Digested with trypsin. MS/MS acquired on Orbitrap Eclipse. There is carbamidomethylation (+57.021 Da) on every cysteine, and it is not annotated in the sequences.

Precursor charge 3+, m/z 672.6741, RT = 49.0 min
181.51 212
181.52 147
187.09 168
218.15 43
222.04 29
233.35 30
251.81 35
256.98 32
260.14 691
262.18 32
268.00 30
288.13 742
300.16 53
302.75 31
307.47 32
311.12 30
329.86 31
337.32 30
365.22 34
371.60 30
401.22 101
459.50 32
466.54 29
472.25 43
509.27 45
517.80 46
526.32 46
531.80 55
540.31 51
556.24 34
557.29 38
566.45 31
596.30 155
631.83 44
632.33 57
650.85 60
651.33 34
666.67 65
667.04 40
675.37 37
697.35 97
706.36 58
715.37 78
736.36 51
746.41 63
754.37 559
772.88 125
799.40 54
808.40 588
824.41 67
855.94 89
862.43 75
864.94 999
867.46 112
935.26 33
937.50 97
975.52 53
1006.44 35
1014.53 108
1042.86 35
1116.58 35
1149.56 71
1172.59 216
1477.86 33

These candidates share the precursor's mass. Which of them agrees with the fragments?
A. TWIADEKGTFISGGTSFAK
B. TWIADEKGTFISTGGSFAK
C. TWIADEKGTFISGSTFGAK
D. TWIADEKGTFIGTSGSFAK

TWIADEKGTFIGTSGSFAK, candidate D.

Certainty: very strong
Interpreted peaks:
218.15 y2
365.22 y3
509.27 y5
596.30 y6
697.35 y7
754.37 y8
867.46 y9
1014.53 y10
1172.59 y12
650.85 y13 2+
715.37 y14 2+
772.88 y15 2+
808.40 y16 2+
864.94 y17 2+
288.13 b2
401.22 b3
472.25 b4
1149.56 b10
631.83 b11 2+
736.36 y8-H2O
706.36 y14-H2O 2+
799.40 y16-H2O 2+
855.94 y17-H2O 2+
651.33 b12-H2O 2+
260.14 a2
666.67 p-H2O 3+
300.16 IAD internal
632.33 b11 2+ isotope